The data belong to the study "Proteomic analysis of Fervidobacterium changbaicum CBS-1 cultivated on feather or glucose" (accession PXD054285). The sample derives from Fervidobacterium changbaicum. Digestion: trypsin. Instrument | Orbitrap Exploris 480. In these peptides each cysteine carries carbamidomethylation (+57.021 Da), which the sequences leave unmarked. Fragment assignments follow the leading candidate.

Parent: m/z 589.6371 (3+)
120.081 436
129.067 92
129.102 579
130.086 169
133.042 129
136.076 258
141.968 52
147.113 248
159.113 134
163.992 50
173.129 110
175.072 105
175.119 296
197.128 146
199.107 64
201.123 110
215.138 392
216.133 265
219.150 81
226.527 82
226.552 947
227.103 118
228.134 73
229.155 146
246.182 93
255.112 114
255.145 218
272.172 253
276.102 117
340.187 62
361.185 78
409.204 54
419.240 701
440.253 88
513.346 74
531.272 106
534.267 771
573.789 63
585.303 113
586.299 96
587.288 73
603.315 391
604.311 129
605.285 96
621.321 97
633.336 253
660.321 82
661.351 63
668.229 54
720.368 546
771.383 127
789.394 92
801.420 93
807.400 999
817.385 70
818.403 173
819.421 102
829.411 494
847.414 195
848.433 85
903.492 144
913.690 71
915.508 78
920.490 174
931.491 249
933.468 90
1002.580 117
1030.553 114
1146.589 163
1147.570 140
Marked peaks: y1 +R = 175.119, y2 +P = 272.172, y3 +F = 419.240, y4 +D = 534.267, y5 +V = 633.336, y6 +S = 720.368, y7 +S = 807.400, y8 +I = 920.490, y10 +PE = 1146.589, y10^2 = 573.789, y14^2 = 819.421, b5 = 621.321, b7 +PE = 847.414, y2-17 = 255.145, y7-18 = 789.394, b4-18 = 440.253, b5-18 = 603.315, b7-18 = 829.411, a2 = 215.138, int(LS-28) = 173.129, int(SS) = 175.072, int(PE-28) = 199.107, int(LS) = 201.123, int(SK) = 216.133, int(PE) = 227.103, int(PEI) = 340.187, imm(F) = 120.081, imm(Y) = 136.076
Putative peptide: ELSKYPEISSVDFPR
Assignment confidence: confident
Theoretical neutral mass: 1765.8887 Da; Explained intensity: 57%; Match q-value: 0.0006; Protein match: RND transporter (CBS1_00335, A0ABX5QPI9); Protein positions: 440-454; Protein's organism: Fervidobacterium changbaicum; Observed mass: 1765.889 Da; Order not fixed by the main ion series: L2-Y5, P6-E7